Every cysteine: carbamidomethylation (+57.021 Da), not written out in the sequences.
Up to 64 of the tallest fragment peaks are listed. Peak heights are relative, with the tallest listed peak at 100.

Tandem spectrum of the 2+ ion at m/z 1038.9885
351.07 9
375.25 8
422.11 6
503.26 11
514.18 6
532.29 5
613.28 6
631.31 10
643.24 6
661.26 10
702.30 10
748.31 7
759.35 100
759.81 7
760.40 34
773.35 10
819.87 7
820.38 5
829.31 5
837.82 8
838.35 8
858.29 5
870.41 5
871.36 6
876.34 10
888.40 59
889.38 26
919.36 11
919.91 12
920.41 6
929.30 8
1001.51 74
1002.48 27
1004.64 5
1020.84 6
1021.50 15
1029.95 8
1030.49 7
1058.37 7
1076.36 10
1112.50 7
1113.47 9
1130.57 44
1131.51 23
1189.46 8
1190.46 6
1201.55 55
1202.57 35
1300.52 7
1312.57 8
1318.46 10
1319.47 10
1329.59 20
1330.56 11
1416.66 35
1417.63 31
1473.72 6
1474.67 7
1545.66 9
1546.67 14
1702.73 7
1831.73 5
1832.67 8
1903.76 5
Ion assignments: 503.26 (y_4+), 514.18 (b_4-H2O+), 532.29 (b_4+), 613.28 (y_5-H2O+), 631.31 (y_5+), 643.24 (b_5-H2O+), 661.26 (b_5+), 702.30 (y_6+), 748.31 (b_6+), 759.35 (y_7+), 773.35 (y_14++), 838.35 (y_15++), 858.29 (b_7-H2O+), 870.41 (y_8-H2O+), 871.36 (y_8-NH3+), 876.34 (b_7+), 888.40 (y_8+), 889.38 (y_8+ iso1), 919.91 (y_16++), 929.30 (b_8-H2O+), 1001.51 (y_9+), 1002.48 (y_9+ iso1), 1029.95 (precursor-H2O++), 1058.37 (b_9-H2O+), 1076.36 (b_9+), 1112.50 (y_10-H2O+), 1113.47 (y_10-NH3+), 1130.57 (y_10+), 1131.51 (y_10+ iso1), 1189.46 (b_10+), 1190.46 (b_10+ iso1), 1201.55 (y_11+), 1202.57 (y_11+ iso1), 1300.52 (b_11-H2O+), 1312.57 (y_12-NH3+), 1318.46 (b_11+), 1319.47 (b_11+ iso1), 1329.59 (y_12+), 1330.56 (y_12+ iso1), 1416.66 (y_13+), 1417.63 (y_13+ iso1), 1545.66 (y_14+), 1546.67 (a_14+), 1702.73 (b_15+), 1831.73 (b_16+)
Plausible peptides: {"[Gln->pyro-Glu]-QKYEESQAELEGAQKEAR": "confident"}
Modified residues: cyclisation to pyroglutamate on the N-terminus
Monoisotopic mass: 2075.9760 Da
Mass error: -6.5 ppm
Bonds covered: 15 of 17
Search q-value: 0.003
Precursor neutral mass: 2075.962 Da
Order not shown by the fragments: Q1-K2, A17-R18

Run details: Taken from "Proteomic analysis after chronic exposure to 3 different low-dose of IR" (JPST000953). Sample details: organism: Oryzias latipes; material: whole body. Proteins were subjected to digestion with trypsin. Fragment m/z values are accurate only to about 0.5.